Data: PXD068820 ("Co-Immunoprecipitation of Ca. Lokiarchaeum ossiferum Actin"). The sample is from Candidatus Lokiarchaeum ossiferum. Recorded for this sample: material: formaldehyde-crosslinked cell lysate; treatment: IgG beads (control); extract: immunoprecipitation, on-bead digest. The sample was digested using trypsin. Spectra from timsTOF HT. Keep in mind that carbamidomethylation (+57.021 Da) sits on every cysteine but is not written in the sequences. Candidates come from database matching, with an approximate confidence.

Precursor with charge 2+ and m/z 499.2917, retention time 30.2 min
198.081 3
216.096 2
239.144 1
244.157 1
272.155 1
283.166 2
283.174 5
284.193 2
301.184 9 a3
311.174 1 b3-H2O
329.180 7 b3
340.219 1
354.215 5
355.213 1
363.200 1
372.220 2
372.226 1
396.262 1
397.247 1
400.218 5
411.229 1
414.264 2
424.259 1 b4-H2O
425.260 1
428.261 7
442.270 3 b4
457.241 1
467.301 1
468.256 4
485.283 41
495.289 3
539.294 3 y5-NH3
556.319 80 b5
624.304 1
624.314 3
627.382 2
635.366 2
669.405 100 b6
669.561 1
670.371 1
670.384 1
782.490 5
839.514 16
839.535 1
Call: AKELNIRPG - moderate